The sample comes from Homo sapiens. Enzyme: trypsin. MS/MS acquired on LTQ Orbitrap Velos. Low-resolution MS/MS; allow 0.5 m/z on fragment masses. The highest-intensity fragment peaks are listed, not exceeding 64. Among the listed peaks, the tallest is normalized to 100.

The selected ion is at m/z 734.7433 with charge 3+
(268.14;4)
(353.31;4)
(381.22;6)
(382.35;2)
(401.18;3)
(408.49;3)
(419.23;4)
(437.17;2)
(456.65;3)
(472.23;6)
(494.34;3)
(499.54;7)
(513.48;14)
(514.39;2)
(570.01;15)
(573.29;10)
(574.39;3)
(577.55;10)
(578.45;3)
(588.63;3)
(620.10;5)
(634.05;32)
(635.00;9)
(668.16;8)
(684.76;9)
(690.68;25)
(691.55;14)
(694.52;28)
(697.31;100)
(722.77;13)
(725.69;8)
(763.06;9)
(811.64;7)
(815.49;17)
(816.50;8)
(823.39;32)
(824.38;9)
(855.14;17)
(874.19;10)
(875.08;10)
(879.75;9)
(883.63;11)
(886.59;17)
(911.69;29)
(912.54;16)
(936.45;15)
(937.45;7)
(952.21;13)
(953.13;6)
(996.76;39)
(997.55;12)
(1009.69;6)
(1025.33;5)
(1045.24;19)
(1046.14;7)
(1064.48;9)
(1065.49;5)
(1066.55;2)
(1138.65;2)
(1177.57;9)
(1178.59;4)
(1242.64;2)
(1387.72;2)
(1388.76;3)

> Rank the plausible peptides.
IPGLLSPHPLLQLSYTATDR[Label:13C(6)15N(4)], confident

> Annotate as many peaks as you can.
697.31 y19+++, 996.76 y18++, 634.05 b12++, 823.39 y7+, 911.69 y16++, 694.52 y12++, 690.68 b13++, 1045.24 y19++, 815.49 b8+ or b15++, 855.14 y15++, 936.45 y8+, 570.01 b11++, 513.48 b10++, 952.21 b18++, 573.29 y5+, 824.38 y7+ 13C, 1064.48 y9+, 763.06 y13++, 1177.57 y10+, 811.64 y14++, 937.45 y8+ 13C, 381.22 b4+, 1009.69 b19++, 472.23 y4+, 1065.49 y9+ 13C, 268.14 b3+, 1178.59 y10+ 13C, 353.31 a4+, 494.34 b5+, 401.18 y3+, 408.49 b8++, 574.39 y5+ 13C, 1388.76 y12+ 13C, 1387.72 y12+, 1138.65 b11+, 382.35 b4+ 13C

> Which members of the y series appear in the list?
y3, y4, y5, y7, y8, y9, y10, y12, y13, y14, y15, y16, y18 and y19.

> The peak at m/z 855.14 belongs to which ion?
For m/z 855.14, the assignment is y15++: the last 15 residues (SPHPLLQLSYTATDR), charge 2+.